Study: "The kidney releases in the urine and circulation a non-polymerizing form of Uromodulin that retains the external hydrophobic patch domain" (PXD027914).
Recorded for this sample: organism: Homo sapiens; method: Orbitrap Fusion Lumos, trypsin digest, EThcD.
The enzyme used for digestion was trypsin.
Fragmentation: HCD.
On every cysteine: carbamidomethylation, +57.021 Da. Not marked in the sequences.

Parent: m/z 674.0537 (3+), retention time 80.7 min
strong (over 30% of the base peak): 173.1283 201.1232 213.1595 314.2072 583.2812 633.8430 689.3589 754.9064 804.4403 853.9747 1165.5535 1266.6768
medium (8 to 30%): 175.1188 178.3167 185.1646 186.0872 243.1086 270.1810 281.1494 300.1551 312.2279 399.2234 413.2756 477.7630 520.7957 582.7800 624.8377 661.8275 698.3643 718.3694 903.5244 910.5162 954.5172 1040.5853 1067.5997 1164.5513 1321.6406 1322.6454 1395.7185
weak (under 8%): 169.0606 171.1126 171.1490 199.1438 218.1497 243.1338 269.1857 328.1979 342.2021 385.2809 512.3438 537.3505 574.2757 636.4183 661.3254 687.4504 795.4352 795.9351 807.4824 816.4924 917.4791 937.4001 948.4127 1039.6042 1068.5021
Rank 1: SILVVIEPEHSESLALKR, probability 90%; or SILVVLEPEHSESLALKR, probability 10%
Modified residues: none
Molecular formula: C90H154N24O28
Precursor mass error: +1.4 ppm
Explained intensity: 66%
Backbone bonds with an ion: 11 of 17
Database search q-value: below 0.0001
Observed mass: 2019.139 Da
What each peak is, assuming the first: 171.1490 internal-VV-CO, 173.1283 a2, 175.1188 y1, 185.1646 internal-LV-CO, 199.1438 internal-VV, 201.1232 b2, 213.1595 internal-LV, 243.1338 internal-IE, 312.2279 internal-LVV, 314.2072 b3, 342.2021 internal-VIE, 385.2809 a4, 413.2756 b4, 512.3438 b5, 520.7957 y9++, 624.8377 y11-H2O++, 633.8430 y11++, 687.4504 y6, 689.3589 y12-H2O++, 698.3643 y12++, 754.9064 y13++, 795.4352 y14-H2O++, 795.9351 y14-H2O++ isotope, 804.4403 y14++, 816.4924 y7, 853.9747 y15++, 903.5244 y8, 910.5162 y16++, 1040.5853 y9, 1266.6768 y11, 1395.7185 y12